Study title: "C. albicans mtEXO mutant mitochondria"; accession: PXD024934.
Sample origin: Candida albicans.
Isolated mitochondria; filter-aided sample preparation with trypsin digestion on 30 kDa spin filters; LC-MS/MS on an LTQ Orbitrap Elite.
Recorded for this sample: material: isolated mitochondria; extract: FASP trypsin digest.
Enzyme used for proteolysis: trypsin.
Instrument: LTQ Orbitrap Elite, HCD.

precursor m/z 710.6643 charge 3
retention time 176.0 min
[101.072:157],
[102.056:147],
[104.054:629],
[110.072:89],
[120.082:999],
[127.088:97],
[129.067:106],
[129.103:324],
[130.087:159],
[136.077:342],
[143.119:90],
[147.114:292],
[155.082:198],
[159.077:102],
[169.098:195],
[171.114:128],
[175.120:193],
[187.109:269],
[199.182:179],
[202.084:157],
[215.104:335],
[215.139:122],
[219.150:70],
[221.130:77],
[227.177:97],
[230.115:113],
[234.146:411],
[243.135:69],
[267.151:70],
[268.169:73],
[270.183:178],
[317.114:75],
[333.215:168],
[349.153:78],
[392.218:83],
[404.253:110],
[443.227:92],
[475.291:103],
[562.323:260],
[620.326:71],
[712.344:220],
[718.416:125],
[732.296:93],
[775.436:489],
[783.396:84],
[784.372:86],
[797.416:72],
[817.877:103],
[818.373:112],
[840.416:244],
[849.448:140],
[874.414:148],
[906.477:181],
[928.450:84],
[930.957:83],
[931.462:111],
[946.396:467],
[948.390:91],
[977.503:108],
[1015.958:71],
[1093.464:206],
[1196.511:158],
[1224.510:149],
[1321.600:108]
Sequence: VDSNFFVDFMMGGVSAAVSK + a sodium ion in place of a proton (+21.982 Da) (site open)
Match probability: 0.90
Protein's organism: Candida albicans
Neutral mass: 2128.971 Da
Identified fragments: imm M at 104.05, imm F at 120.08, y1-H2O at 129.10, y1-NH3 at 130.09, AV-CO internal at 143.12, y1 at 147.11, SA internal at 159.08, AV internal at 171.11, a2 at 187.11, SN internal at 202.08, b2 at 215.10, SAA internal at 230.12, y2 at 234.15, DSN internal at 317.11, y3 at 333.22, SNF internal at 349.15, y4 at 404.25, y5 at 475.29, y6 at 562.32, y8 at 718.42, y9 at 775.44, y15^2+ at 784.37, y10 at 906.48, b8 at 946.40, y19^2+ at 1015.96, b9 at 1093.46, a10 at 1196.51, b10 at 1224.51, y13 at 1321.60